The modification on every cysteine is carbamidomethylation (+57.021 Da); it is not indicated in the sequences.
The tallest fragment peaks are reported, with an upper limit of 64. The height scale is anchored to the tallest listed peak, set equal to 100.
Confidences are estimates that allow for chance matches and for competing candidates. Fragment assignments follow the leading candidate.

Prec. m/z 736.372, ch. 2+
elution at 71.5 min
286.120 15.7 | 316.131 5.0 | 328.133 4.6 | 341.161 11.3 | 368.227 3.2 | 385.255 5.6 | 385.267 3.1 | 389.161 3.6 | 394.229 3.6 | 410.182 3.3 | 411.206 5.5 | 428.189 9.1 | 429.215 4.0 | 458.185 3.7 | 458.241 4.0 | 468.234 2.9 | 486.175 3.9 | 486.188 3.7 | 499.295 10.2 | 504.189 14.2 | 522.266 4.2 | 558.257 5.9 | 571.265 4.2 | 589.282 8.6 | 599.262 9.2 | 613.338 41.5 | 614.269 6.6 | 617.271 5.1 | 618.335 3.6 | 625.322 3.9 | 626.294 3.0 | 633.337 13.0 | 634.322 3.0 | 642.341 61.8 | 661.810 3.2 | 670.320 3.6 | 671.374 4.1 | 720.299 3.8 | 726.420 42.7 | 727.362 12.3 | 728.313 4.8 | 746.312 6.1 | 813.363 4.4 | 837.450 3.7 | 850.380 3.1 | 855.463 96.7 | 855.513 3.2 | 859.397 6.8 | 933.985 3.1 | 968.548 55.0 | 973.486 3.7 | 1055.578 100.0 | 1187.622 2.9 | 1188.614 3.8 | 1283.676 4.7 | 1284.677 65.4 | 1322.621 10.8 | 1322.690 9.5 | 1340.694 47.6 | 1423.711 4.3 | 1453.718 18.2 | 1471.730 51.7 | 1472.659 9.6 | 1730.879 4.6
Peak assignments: 286.120 = b3+; 316.131 = int(PMS); 368.227 = y3-NH3+; 385.255 = y3+; 429.215 = int(PMSI); 486.188 = b5-H2O+; 499.295 = y4+; 504.189 = b5+; 558.257 = int(PMSIE); 589.282 = a6+; 599.262 = b6-H2O+; 613.338 = y5+; 617.271 = b6+; 633.337 = y11-H2O++; 642.341 = y11++; 726.420 = y6+; 727.362 = p-H2O++; 728.313 = b7-H2O+; 746.312 = b7+; 837.450 = y7-H2O+; 855.463 = y7+; 859.397 = b8+; 968.548 = y8+; 1055.578 = y9+; 1283.676 = y11+; 1322.690 = y12-H2O+; 1340.694 = y12+; 1471.730 = p+
ID: MGPMSIELNNPLR
Est. probability: 0.99
PTMs: none
Calculated mass: 1470.7323 Da
Cleavages seen: 10 of 12
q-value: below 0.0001
From protein: Ectonucleotide pyrophosphatase/phosphodiesterase 2 (enpp2, A0A8D0CTZ1)
Location: 299-311
Observed mass: 1470.729 Da
Residues the ladder does not order: P11-R13

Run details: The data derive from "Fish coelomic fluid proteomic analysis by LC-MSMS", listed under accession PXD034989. Cleaved with trypsin. What were the spectra measured on? timsTOF Pro.